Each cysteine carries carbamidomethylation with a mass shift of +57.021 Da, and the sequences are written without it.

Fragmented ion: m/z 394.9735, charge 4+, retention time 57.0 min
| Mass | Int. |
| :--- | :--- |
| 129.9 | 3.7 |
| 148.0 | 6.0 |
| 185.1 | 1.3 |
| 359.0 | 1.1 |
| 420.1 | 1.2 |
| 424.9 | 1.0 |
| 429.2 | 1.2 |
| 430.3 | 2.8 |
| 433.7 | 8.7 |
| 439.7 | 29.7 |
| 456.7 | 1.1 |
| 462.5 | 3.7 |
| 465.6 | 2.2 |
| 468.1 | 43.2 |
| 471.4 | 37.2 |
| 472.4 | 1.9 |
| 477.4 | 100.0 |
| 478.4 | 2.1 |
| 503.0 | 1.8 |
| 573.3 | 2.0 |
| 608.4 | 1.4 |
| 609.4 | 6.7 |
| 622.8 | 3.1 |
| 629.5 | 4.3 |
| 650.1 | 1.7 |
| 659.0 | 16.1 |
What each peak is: 148.0 y1 +E, 465.6 y8++, 659.0 b12++, 439.7 b12+++, 477.4 b13+++ +L, 129.9 y1-H2O, 433.7 b12-H2O+++ or y4
Call: GEKTMTKRVLTALE
Confidence: high
Alternative assignments: none close
Modifications: none | Elemental formula: C67H121N19O22S | Calculated mass: 1575.8654 Da | Precursor mass error: -0.3 ppm | Share of listed intensity explained: 58% | From protein: Fructose-bisphosphate aldolase (fba1, P36580) | Position in protein: 337-350 | Species: Schizosaccharomyces pombe | Observed mass: 1575.865 Da | Order taken from the database: G1-T6, K7-A12

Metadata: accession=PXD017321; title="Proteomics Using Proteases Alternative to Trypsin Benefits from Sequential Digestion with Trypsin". The sample comes from Schizosaccharomyces pombe OY26. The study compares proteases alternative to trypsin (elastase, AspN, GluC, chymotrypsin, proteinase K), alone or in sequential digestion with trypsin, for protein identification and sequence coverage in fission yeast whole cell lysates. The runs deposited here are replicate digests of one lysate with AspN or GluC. The sample: strain: oy26; material: whole cell lysate; extract: in-gel digest with GluC. Protease used: Glu-C. The instrument in this experiment was LTQ Orbitrap Elite; ions were fragmented by CID. Expect fragment mass errors of up to 0.5 m/z.